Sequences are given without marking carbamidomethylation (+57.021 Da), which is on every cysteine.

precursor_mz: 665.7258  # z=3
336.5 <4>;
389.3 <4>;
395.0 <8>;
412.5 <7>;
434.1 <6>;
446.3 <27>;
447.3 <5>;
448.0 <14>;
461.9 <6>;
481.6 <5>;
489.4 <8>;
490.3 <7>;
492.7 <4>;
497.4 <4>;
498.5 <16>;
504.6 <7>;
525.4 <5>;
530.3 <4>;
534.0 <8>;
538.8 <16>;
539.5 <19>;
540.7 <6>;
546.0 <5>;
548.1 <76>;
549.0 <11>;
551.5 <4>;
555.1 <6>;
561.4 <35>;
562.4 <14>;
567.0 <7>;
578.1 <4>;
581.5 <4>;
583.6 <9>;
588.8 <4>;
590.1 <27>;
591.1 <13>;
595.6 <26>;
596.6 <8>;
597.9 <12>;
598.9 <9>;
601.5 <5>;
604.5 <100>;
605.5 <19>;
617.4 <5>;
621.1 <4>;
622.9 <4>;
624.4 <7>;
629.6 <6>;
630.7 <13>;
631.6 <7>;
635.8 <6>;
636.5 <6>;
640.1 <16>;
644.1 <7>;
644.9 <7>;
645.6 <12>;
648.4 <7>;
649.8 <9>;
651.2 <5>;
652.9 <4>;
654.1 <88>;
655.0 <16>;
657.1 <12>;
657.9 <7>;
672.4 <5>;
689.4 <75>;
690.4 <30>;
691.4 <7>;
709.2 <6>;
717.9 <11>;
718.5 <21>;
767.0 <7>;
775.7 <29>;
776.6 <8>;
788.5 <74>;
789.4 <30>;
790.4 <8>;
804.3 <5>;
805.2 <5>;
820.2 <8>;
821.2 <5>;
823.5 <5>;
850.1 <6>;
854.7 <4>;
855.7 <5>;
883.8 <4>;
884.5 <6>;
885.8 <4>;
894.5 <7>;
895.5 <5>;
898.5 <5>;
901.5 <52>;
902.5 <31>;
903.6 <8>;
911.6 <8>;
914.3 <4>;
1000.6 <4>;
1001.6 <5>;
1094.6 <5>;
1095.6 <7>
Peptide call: LDKGRGPVATVLVQDGTLR
Reliability: 99%
PTMs: none; Chemical formula: C86H151N27O27; Calculated monoisotopic mass: 1994.1273 Da; Mass error: +14.2 ppm; Cleavages seen: 11 of 18; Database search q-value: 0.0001; Observed mass: 1994.156 Da
Matched peaks:
y3+	389.3
y7++	395.0
y4+	446.3
y4+ M+1	447.3
b9++	448.0
b10++	498.5
b11-H2O++	538.8
b11++	548.1
y5+	561.4
y5+ M+1	562.4
b12-H2O++	595.6
b12++	604.5
y12++	636.5
b13++	654.1
y6-NH3+	672.4
y6+	689.4
y6+ M+1	690.4
b14++	717.9
b15++	775.7
y7+	788.5
y7+ M+1	789.4
y16++	820.2
b8+	823.5
b9+	894.5
b9+ M+1	895.5
y8+	901.5
y8+ M+1	902.5
y9+	1000.6
b11+	1094.6

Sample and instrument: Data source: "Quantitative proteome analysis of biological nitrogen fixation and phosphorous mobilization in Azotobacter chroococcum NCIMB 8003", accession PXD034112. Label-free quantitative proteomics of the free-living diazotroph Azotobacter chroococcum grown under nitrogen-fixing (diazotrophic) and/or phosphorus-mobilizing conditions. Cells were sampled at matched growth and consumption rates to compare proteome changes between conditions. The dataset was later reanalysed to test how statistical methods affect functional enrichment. Conditions of this sample: organism: Azotobacter chroococcum; strain: NCIMB 8003; material: cells. Digestion was done with trypsin. Instrument = Orbitrap Fusion; fragmentation = CID. Fragment m/z values are accurate only to about 0.5.